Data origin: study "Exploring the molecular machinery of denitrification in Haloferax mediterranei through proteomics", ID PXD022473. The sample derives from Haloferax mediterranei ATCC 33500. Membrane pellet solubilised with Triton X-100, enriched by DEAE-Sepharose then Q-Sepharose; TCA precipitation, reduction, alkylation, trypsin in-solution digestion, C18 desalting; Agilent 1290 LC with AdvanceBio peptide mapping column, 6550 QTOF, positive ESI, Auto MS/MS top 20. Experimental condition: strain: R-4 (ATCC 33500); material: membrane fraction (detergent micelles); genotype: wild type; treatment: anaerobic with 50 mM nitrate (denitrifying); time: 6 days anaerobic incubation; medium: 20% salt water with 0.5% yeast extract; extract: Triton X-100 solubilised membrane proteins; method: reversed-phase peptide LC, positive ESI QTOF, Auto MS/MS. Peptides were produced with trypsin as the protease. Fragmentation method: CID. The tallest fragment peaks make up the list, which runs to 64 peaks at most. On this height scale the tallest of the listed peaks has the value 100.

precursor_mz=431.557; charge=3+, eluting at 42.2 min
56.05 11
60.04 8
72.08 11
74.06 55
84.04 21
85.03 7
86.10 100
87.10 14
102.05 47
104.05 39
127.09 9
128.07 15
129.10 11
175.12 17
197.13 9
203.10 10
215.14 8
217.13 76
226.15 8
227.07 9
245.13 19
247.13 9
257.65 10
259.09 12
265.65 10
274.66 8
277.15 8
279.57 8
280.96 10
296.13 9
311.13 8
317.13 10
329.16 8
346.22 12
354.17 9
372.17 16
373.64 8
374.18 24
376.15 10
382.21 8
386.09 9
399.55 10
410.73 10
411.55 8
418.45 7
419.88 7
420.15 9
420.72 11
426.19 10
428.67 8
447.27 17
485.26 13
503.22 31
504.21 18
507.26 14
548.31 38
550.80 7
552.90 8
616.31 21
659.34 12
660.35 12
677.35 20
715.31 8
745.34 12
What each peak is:
175.12: y1
346.22: y2
447.27: y3
548.31: y4
274.66: y4++
677.35: y5
245.13: b2
374.18: b3
503.22: b4
616.31: b5
745.34: b6
265.65: y4-H2O++
659.34: y5-H2O
217.13: a2
259.09: internal EE
354.17: internal LEE-H2O
372.17: internal LEE
74.06: imm. T
84.04: imm. E-H2O
86.10: imm. L/I
102.05: imm. E
104.05: imm. M
87.10: imm. L/I isotope
Match: MLEEIETTK(carb)R, 90%
PTMs: carbamylation on K9; Elemental formula: C53H93N15O20S; Theoretical neutral mass: 1291.6442 Da; Backbone bonds with an ion: 8 of 9; From protein: A-type ATP synthase subunit D (atpD, I3R1D4); Residues: 155-164; Organism: Haloferax mediterranei; Residues whose order the peaks leave open: M1-L2